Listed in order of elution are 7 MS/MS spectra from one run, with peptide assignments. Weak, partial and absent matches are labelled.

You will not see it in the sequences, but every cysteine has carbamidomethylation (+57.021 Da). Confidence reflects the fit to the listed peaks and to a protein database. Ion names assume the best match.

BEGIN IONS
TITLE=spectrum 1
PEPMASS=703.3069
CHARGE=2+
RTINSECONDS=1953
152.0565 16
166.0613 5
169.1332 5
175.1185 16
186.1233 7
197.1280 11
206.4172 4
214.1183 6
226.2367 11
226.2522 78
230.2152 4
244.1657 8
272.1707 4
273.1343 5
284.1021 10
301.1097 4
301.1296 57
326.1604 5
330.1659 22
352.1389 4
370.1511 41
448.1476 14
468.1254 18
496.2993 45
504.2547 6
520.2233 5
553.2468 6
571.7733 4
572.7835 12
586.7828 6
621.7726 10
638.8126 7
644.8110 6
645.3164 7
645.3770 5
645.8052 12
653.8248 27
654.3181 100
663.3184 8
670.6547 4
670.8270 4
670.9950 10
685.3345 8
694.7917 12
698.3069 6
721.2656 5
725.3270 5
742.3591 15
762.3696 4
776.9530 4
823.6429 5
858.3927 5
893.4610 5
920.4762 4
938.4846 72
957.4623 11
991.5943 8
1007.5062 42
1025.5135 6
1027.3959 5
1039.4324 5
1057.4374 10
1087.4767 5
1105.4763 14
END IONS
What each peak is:
m/z 654.3181: precursor-H3PO4 2+
m/z 938.4846: y8
m/z 301.1296: b2
m/z 1007.5062: y9-H3PO4
m/z 370.1511: b3-H3PO4
m/z 468.1254: b3
m/z 175.1185: y1
m/z 742.3591: y6
m/z 1105.4763: y9
m/z 572.7835: y10-H3PO4 2+
m/z 694.7917: precursor-NH3 2+
m/z 197.1280: internal PV
m/z 621.7726: y10 2+
m/z 685.3345: y5
m/z 553.2468: y9 2+
m/z 504.2547: y9-H3PO4 2+
m/z 169.1332: internal PV-CO
m/z 273.1343: a2
m/z 1087.4767: y9-H2O
m/z 725.3270: y6-NH3
m/z 721.2656: b6
m/z 920.4762: y8-H2O
Possible identities:
1) YHS[+79.9663]PVGPFHER (0.99)
Matched intensity: 52%

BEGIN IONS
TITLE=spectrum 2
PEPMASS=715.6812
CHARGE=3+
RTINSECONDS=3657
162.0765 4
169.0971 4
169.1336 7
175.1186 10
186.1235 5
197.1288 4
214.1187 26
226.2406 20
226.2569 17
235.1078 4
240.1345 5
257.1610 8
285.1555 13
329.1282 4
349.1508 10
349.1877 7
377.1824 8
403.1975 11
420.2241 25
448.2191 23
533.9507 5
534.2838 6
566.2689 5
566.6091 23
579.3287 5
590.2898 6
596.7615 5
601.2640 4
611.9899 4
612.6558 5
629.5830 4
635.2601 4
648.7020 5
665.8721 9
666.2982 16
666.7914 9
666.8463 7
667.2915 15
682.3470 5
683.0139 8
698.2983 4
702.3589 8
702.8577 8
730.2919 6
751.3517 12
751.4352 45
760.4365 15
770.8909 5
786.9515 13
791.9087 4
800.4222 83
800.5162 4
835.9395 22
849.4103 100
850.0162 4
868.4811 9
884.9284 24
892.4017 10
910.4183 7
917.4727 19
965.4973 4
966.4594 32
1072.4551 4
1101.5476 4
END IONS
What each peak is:
m/z 849.4103: y14 2+
m/z 800.4222: y14-H3PO4 2+
m/z 966.4594: y16 2+
m/z 214.1187: b3
m/z 420.2241: a5
m/z 884.9284: y15 2+
m/z 448.2191: b5
m/z 835.9395: y15-H3PO4 2+
m/z 917.4727: y16-H3PO4 2+
m/z 666.2982: y10 2+
m/z 751.3517: y12 2+
m/z 175.1186: y1
m/z 377.1824: b4
m/z 702.8577: y12-H3PO4 2+ M+1
m/z 702.3589: y12-H3PO4 2+
m/z 666.8463: y11-H3PO4 2+
m/z 169.1336: internal PV-CO
m/z 349.1877: a4
m/z 186.1235: a3
m/z 197.1288: internal PV
m/z 169.0971: internal AP
m/z 235.1078: internal YA
m/z 965.4973: y7
Possible identities:
1) GGVYAPVAVAQS[+79.9663]PKRS[+79.9663]LER (0.90)
Matched intensity: 57%

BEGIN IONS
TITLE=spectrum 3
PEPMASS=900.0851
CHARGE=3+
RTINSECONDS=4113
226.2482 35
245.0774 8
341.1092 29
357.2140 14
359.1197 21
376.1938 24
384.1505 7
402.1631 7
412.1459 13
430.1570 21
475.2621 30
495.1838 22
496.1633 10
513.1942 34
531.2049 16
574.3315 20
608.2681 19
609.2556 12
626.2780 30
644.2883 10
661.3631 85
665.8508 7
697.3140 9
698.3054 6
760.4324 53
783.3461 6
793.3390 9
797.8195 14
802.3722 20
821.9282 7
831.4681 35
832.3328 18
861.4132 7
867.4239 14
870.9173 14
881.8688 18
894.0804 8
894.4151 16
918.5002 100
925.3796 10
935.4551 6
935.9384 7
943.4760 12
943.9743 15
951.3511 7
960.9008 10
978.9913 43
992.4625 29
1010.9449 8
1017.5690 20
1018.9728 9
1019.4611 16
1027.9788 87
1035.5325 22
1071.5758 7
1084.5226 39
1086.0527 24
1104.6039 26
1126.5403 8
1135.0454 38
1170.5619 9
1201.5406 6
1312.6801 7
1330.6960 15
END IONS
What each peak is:
m/z 918.5002: y9
m/z 1027.9788: y19 2+
m/z 661.3631: y6
m/z 760.4324: y7
m/z 978.9913: y19-H3PO4 2+
m/z 1084.5226: y20 2+
m/z 1135.0454: y21 2+
m/z 831.4681: y8
m/z 513.1942: b5-H2O
m/z 475.2621: y4
m/z 626.2780: b6-H2O
m/z 341.1092: b3-H2O
m/z 992.4625: y18 2+
m/z 1104.6039: y11
m/z 1086.0527: y21-H3PO4 2+
m/z 376.1938: y3
m/z 1035.5325: y20-H3PO4 2+
m/z 359.1197: b3
m/z 430.1570: b4
m/z 1017.5690: y10
m/z 574.3315: y5
m/z 832.3328: b15-H2O 2+
m/z 881.8688: b16-H2O 2+
m/z 894.4151: precursor-NH3 3+
m/z 531.2049: b5
m/z 1330.6960: y13
m/z 943.9743: y18-H3PO4 2+ M+1
m/z 867.4239: precursor-H3PO4 3+
m/z 870.9173: y16 2+
m/z 797.8195: b14 2+
m/z 357.2140: internal ATIA
m/z 412.1459: b4-H2O
m/z 943.4760: y18-H3PO4 2+
m/z 925.3796: b17-H2O 2+
m/z 960.9008: b18-H2O 2+
m/z 644.2883: b6
m/z 697.3140: b7-H2O
m/z 1018.9728: y19-H2O 2+
m/z 1170.5619: y22 2+
m/z 894.0804: precursor-H2O 3+
m/z 245.0774: b2
m/z 1126.5403: y21-NH3 2+
m/z 1312.6801: y13-H2O
m/z 665.8508: y13 2+
m/z 402.1631: a4
m/z 821.9282: y16-H3PO4 2+
m/z 698.3054: b7-NH3
m/z 1201.5406: b11
Possible identities:
1) EDNATIANESRS[+79.9663]PESVSAVSVVSNR (0.90)
2) EDNATIANES[+79.9663]RSPESVSAVSVVSNR (0.05)
The fragments leave the site open.
Matched intensity: 85%

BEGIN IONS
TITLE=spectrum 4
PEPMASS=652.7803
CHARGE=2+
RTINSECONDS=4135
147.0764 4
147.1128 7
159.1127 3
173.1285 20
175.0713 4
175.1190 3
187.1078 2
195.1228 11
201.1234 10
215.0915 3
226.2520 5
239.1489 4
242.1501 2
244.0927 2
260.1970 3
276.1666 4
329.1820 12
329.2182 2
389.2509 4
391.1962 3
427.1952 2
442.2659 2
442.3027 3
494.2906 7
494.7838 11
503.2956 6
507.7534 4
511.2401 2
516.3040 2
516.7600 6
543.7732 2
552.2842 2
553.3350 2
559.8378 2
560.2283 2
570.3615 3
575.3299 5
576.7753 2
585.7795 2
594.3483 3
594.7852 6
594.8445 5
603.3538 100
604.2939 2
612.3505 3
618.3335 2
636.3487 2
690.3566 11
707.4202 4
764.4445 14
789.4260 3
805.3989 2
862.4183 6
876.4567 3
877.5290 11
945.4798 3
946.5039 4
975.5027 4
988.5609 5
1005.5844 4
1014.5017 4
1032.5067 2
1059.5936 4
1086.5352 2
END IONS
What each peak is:
m/z 690.3566: y5
m/z 516.7600: y9-H3PO4 2+
m/z 575.3299: y4
m/z 389.2509: y3
m/z 175.0713: b2
m/z 147.0764: a2
m/z 276.1666: y2
m/z 789.4260: y6
m/z 876.4567: y7
m/z 175.1190: y1
m/z 945.4798: y8-H3PO4
m/z 1032.5067: y9-H3PO4
m/z 244.0927: b3-H2O
Possible identities:
1) SSSS[+79.9663]SVDWLTR (0.50)
2) SSS[+79.9663]SSVDWLTR (0.35)
The fragments leave the site open.

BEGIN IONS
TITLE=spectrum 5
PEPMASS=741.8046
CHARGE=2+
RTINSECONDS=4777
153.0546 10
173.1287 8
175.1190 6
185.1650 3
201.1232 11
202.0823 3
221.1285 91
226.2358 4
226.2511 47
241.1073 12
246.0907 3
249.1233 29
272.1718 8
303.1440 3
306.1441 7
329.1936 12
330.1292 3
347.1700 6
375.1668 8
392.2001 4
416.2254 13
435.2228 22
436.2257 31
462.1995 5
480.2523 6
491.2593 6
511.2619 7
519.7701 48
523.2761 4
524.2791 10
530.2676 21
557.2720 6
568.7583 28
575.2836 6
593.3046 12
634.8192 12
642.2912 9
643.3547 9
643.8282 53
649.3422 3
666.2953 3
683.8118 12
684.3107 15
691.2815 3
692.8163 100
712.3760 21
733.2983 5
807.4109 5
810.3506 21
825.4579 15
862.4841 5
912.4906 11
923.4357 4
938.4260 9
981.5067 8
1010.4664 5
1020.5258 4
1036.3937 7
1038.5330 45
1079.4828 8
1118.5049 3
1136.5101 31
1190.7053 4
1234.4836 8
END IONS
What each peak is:
m/z 692.8163: precursor-H3PO4 2+
m/z 221.1285: a2
m/z 1136.5101: y11-H3PO4
m/z 249.1233: b2
m/z 568.7583: y11-H3PO4 2+
m/z 530.2676: y5
m/z 810.3506: y7
m/z 712.3760: y7-H3PO4
m/z 825.4579: y8-H3PO4
m/z 416.2254: y4
m/z 329.1936: y3
m/z 201.1232: internal SL
m/z 912.4906: y9-H3PO4
m/z 642.2912: y12-H3PO4 2+
m/z 643.3547: y6
m/z 375.1668: b4-H3PO4
m/z 173.1287: internal SL-CO
m/z 272.1718: y2
m/z 1079.4828: y10-H3PO4
m/z 1234.4836: y11
m/z 306.1441: b3
m/z 175.1190: y1
m/z 575.2836: b6-H3PO4
m/z 1010.4664: y9
m/z 462.1995: b5-H3PO4
m/z 733.2983: precursor-NH3 2+
m/z 923.4357: y8
m/z 691.2815: y12 2+
m/z 202.0823: internal NS
Possible identities:
1) TFGS[+79.9663]SLS[+79.9663]LNSGPR (0.99)
Matched intensity: 54%

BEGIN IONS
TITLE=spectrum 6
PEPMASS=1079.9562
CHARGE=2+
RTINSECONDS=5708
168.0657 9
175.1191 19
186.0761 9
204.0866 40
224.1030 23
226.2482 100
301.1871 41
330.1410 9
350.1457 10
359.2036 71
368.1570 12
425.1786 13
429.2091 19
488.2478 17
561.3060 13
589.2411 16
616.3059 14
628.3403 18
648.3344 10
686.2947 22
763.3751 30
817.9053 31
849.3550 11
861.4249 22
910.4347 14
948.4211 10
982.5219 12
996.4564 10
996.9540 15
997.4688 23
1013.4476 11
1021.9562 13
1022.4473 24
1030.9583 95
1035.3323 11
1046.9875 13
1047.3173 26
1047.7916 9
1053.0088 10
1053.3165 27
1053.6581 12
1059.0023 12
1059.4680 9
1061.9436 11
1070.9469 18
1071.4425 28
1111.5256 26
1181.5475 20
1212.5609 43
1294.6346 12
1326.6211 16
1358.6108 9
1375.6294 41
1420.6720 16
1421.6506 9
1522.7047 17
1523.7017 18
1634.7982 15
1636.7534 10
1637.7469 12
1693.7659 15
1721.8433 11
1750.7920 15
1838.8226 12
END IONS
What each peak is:
m/z 1030.9583: precursor-H3PO4 2+
m/z 359.2036: y3
m/z 1212.5609: y10
m/z 1375.6294: y11
m/z 763.3751: y6
m/z 1071.4425: precursor-NH3 2+
m/z 1111.5256: y9
m/z 224.1030: b3-H3PO4
m/z 997.4688: y8
m/z 686.2947: b8-H3PO4
m/z 175.1191: y1
m/z 1070.9469: precursor-H2O 2+
m/z 1523.7017: y12 M+1
m/z 488.2478: y4
m/z 1522.7047: y12
m/z 1693.7659: y14
m/z 996.9540: y18 2+ M+1
m/z 1750.7920: y15
m/z 616.3059: y5
m/z 910.4347: y7
m/z 425.1786: b6-H3PO4
m/z 1637.7469: y13 M+1
m/z 368.1570: b5-H3PO4
m/z 849.3550: b9-H3PO4
m/z 996.4564: y18 2+
m/z 1636.7534: y13
m/z 1358.6108: y11-NH3
Possible identities:
1) S[+79.9663]PGSGGNFYTNSFFQEPSR (0.90)
Matched intensity: 49%

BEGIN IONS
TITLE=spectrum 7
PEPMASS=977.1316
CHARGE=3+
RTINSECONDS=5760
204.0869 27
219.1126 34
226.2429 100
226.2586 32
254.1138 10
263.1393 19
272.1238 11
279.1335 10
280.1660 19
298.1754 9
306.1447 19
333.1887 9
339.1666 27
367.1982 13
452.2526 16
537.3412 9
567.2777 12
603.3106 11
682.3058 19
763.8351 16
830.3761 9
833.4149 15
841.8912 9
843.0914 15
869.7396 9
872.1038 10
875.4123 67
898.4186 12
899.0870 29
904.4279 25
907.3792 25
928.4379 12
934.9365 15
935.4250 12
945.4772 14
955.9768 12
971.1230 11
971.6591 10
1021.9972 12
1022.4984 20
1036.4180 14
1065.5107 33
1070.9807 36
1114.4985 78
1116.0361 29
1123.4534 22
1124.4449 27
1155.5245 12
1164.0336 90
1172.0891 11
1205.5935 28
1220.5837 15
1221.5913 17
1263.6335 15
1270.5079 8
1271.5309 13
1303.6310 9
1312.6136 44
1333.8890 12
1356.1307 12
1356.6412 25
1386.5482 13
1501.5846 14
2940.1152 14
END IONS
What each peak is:
m/z 1164.0336: y20 2+
m/z 1114.4985: y19 2+
m/z 875.4123: y23 3+
m/z 1312.6136: y23 2+
m/z 1070.9807: y18 2+
m/z 219.1126: b2
m/z 1065.5107: y19-H3PO4 2+
m/z 1205.5935: y10
m/z 904.4279: y24 3+
m/z 1356.6412: y24 2+ M+1
m/z 1022.4984: y18-H3PO4 2+ M+1
m/z 280.1660: internal PSI-H2O
m/z 306.1447: b3
m/z 763.8351: y13 2+
m/z 1263.6335: y23-H3PO4 2+
m/z 1220.5837: y21 2+
m/z 833.4149: y7
m/z 934.9365: y15 2+
m/z 1356.1307: y24 2+
m/z 1155.5245: y20-NH3 2+
m/z 1021.9972: y18-H3PO4 2+
m/z 603.3106: b6
m/z 971.1230: precursor-H2O 3+
m/z 272.1238: internal SPS
m/z 254.1138: internal SPS-H2O
m/z 298.1754: internal PSI
m/z 841.8912: y14 2+
Possible identities:
1) AFSPSIVSGSQWRPGS[+79.9663]PFQSQNETVR (0.90)
Matched intensity: 51%

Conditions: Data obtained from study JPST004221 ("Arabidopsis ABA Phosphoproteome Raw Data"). Sample species: Arabidopsis thaliana. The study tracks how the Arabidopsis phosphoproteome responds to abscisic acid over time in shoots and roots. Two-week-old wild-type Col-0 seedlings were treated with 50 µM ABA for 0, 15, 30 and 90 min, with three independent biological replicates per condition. Sample conditions: strain: Col-0; genotype: wild type; material: root; treatment: abscisic acid (ABA); dose: 50 µM; time: 0 min; extract: phosphopeptide enrichment (HAMMOC). Peptides were produced with trypsin as the protease. Spectra were acquired by HCD fragmentation; the instrument was Q Exactive.